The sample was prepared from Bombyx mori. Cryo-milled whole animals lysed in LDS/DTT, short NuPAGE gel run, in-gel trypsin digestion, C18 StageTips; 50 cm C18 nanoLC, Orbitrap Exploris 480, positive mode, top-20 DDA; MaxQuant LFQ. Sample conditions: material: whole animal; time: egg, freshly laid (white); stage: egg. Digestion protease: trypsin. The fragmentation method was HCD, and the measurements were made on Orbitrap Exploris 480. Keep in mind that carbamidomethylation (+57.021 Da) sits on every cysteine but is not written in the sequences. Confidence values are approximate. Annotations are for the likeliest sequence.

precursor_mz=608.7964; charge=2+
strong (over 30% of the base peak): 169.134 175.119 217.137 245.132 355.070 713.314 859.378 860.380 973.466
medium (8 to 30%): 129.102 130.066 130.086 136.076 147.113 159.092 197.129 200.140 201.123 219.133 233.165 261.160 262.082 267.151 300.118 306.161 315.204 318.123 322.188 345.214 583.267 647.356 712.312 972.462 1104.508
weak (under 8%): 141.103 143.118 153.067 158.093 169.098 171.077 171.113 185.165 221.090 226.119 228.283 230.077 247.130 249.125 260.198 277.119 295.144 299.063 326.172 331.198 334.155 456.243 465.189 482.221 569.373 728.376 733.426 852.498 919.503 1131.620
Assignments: [(175.119, "y1 +R"), (482.221, "y3 +FC"), (583.267, "y4 +T"), (712.312, "y5 +E"), (859.378, "y6 +F"), (972.462, "y7 +I"), (245.132, "b2 +LM"), (158.093, "y1-NH3"), (318.123, "y2-NH3"), (465.189, "y3-NH3"), (217.137, "a2")]
Rank 1: LMIFETFCR
Match confidence: 99%
Mods: only the fixed ones
Calculated monoisotopic mass: 1215.5780 Da
Precursor mass error: +0.2 ppm
Explained intensity: 31%
Bond coverage: 6 of 8
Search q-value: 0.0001
Taxon: Bombyx mori
Measured neutral mass: 1215.578 Da
Order not fixed by the main ion series: L1-M2, F7-C8